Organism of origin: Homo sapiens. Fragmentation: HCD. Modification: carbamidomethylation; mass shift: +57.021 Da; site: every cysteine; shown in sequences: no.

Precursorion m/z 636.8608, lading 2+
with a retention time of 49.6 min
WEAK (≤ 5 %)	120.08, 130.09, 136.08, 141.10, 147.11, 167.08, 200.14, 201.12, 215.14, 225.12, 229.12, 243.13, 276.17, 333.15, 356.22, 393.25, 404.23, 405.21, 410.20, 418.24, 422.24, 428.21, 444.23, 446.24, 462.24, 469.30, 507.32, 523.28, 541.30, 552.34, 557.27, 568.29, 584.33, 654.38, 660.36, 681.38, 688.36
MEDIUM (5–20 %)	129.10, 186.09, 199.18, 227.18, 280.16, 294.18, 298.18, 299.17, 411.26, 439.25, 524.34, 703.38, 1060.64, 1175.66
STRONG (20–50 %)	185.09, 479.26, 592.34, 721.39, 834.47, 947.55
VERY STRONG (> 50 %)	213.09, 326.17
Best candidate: PDILLELGQFK (prob. 99%)
PTMs: none
Theoretical neutral mass: 1271.7125 Da
Error: -4.3 ppm
Matched intensity: 92%
Cleavages seen: 10 of 10
From protein: Cholinesterase (BCHE, P06276)
Organism: Homo sapiens
Measured neutral mass: 1271.707 Da
Labelled peaks: 147.11 [y1] | 294.18 [y2] | 422.24 [y3] | 479.26 [y4] | 592.34 [y5] | 721.39 [y6] | 834.47 [y7] | 947.55 [y8] | 1060.64 [y9] | 1175.66 [y10] | 213.09 [b2] | 326.17 [b3] | 439.25 [b4] | 552.34 [b5] | 681.38 [b6] | 129.10 [y1-H2O] | 130.09 [y1-NH3] | 276.17 [y2-H2O] | 404.23 [y3-H2O] | 405.21 [y3-NH3] | 462.24 [y4-NH3] | 703.38 [y6-H2O] | 185.09 [a2] | 298.18 [a3] | 411.26 [a4] | 524.34 [a5] | 186.09 [internal GQ] | 199.18 [internal IL-CO] | 201.12 [internal DI-CO] | 215.14 [internal LE-CO] | 225.12 [internal LE-H2O] | 227.18 [internal IL] | 229.12 [internal DI] | 243.13 [internal LE] | 299.17 [internal LGQ] | 333.15 [internal GQF] | 356.22 [internal LLE] | 428.21 [internal ELGQ] | 446.24 [internal LGQF] | 469.30 [internal ILLE] | 120.08 [F immonium]